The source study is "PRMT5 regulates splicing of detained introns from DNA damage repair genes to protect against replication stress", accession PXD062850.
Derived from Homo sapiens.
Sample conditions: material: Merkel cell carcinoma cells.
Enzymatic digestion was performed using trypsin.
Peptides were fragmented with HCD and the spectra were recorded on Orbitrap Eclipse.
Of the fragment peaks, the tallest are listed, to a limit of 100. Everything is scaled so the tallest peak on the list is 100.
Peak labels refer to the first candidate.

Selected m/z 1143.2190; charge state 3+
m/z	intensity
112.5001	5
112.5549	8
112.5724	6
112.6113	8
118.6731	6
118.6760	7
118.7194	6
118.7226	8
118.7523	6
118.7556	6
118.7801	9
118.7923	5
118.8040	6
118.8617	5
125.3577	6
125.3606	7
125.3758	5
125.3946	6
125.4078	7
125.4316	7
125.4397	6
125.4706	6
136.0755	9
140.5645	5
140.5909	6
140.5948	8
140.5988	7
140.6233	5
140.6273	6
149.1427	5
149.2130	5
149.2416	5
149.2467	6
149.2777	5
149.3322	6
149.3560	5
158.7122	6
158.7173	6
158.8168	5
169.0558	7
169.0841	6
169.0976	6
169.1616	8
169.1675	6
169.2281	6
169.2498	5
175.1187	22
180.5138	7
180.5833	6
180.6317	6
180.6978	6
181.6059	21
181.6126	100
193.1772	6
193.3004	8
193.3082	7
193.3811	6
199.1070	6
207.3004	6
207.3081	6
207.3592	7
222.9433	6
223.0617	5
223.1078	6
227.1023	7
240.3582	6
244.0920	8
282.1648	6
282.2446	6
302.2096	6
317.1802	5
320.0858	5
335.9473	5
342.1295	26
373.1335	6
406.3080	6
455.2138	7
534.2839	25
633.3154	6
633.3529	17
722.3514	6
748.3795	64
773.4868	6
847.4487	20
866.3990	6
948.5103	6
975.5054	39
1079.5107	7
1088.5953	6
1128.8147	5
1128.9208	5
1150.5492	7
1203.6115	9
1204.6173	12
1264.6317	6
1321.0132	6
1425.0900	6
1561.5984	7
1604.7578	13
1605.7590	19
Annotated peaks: 175.12: y1 +R; 866.40: y7; 1079.51: y10 +GGV; 1150.55: y11 +A; 1604.76: y15; 534.28: b2 +[TMTpro]-ND; 633.35: b3 +V; 748.38: b4 +D; 847.45: b5 +V; 975.51: b6 +Q; 1088.60: b7 +I; 1203.61: b8 +D; 342.13: int. PED; 373.13: int. DQE; 455.21: int. LPED; 136.08: immonium Y; 1204.62: b8 isotope; 1605.76: y15 isotope
Hits:
#1 [TMTpro]-NDVDVQIDQESYLPEDIAGGVEIYNGDR - 0.90
PTMs: a TMTpro tag on the N-terminus
Mass error: -1.1 ppm
Source protein: V-type proton ATPase subunit E 1 (ATP6V1E1, P36543)
Position in protein: 161-188
Neutral mass: 3426.635 Da
Stretches of unproven order: N1-D2, Q9-L13, P14-I17, G19-V21, E22-D27